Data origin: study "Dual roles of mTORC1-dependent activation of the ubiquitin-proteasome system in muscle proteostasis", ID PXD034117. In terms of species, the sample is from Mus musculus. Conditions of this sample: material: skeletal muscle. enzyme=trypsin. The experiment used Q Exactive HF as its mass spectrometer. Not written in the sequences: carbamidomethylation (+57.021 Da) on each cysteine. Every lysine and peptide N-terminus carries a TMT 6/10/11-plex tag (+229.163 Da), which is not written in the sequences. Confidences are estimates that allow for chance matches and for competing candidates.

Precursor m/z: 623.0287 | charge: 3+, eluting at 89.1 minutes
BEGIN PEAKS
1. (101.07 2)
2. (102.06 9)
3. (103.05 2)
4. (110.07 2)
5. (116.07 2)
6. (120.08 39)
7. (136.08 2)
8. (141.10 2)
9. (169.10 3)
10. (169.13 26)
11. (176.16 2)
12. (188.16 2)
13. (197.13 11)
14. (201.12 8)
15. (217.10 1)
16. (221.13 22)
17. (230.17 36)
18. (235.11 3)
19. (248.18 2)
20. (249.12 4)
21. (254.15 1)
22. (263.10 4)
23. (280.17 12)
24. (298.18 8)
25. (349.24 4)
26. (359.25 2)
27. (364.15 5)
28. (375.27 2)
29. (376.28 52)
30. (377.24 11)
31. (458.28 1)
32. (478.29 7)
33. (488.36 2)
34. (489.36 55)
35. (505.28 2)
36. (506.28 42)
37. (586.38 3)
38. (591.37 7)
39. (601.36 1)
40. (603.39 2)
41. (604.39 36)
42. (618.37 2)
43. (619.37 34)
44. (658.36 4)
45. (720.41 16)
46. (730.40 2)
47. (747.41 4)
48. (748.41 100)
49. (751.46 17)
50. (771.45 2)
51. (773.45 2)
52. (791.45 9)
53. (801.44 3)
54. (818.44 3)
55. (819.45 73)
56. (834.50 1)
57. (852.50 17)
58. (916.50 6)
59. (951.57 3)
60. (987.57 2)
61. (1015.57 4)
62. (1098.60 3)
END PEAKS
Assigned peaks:
* 102.06 = imm(E)
* 120.08 = imm(F)
* 141.10 = int. AP-CO
* 169.10 = int. AP
* 169.13 = int. PV-CO
* 197.13 = int. PV
* 201.12 = int. VT
* 221.13 = int. TF-CO
* 230.17 = intact tag
* 235.11 = int. FD-CO
* 249.12 = int. TF
* 263.10 = int. FD
* 280.17 = int. PVT-H2O
* 298.18 = int. PVT
* 349.24 = a1+
* 359.25 = y1-NH3+
* 364.15 = int. TFD
* 376.28 = y1+
* 377.24 = b1+
* 478.29 = a2+
* 489.36 = y2+
* 506.28 = b2+
* 586.38 = y3-H2O+
* 591.37 = a3+
* 601.36 = b3-H2O+
* 604.39 = y3+
* 619.37 = b3+
* 720.41 = a4+
* 730.40 = b4-H2O+
* 748.41 = b4+
* 751.46 = y4+
* 791.45 = a5+
* 801.44 = b5-H2O+
* 819.45 = b5+
* 834.50 = y5-H2O+
* 852.50 = y5+
* 916.50 = b6+
* 951.57 = y6+
* 987.57 = a7+
* 1015.57 = b7+
* 1098.60 = b8-H2O+
Sequence: FELEAPVTFDLK (0.99)
Monoisotopic mass: 1866.0544 Da; Error: +5.3 ppm; Bond coverage: 11 of 11; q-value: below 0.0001; Species: Mus musculus